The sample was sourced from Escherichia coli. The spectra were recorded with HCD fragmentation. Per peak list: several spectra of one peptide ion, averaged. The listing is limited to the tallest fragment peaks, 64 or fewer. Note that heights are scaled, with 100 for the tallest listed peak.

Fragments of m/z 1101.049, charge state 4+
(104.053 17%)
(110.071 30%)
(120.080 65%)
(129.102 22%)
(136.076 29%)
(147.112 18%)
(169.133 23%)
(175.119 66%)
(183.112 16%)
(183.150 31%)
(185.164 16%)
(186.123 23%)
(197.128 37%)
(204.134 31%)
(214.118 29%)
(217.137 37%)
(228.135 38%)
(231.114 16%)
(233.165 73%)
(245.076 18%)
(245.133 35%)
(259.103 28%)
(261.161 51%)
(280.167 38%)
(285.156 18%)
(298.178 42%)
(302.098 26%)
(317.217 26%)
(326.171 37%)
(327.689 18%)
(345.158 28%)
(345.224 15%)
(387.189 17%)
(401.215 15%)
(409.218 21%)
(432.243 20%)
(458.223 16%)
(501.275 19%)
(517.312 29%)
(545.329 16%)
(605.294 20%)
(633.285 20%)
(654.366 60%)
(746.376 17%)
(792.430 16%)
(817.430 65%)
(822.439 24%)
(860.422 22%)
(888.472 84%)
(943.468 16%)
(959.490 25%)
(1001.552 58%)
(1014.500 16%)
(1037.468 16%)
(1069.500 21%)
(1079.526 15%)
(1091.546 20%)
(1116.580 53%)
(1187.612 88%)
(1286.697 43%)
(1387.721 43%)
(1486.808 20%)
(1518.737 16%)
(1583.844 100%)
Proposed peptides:
- LFADEGLN[+0.9840]VMLVGDSLGM[+15.9949]TVQGHDSTLPVTVADIAYHTAAVR, 0.45
- LFADEGLN[+0.9840]VM[+15.9949]LVGDSLGMTVQGHDSTLPVTVADIAYHTAAVR, 0.40
- another sequence or form, 0.15
Protein: 3-methyl-2-oxobutanoate hydroxymethyltransferase (panB, P31057)
Organism: Escherichia coli
Ions assigned (top candidate): 104.053: Imm-M | 110.071: Imm-H | 120.080: Imm-F | 136.076: Imm-Y | 169.133: int(PV-CO) | 175.119: y1+ | 197.128: int(PV) | 217.137: int(ML-CO) | 228.135: int(VQ) | 231.114: int(VM) | 233.165: a2+ | 245.076: int(DE) | 245.133: int(ML) | 261.161: b2+ | 280.167: int(PVT-H2O) | 285.156: int(VQG) | 298.178: int(PVT) | 302.098: int(DEG) | 327.689: y6++ | 345.224: y3+ | 387.189: int(TVAD) | 401.215: int(MLVG) | 409.218: y7++ | 501.275: y9++ | 517.312: y5+ | 605.294: a6+ | 633.285: b6+ | 654.366: y6+ | 746.376: b7+ | 792.430: y15++ | 817.430: y7+ | 888.472: y8+ | 1001.552: y9+ | 1014.500: y29+++ | 1116.580: y10+ | 1187.612: y11+ | 1286.697: y12+ | 1387.721: y13+ | 1486.808: y14+ | 1583.844: y15+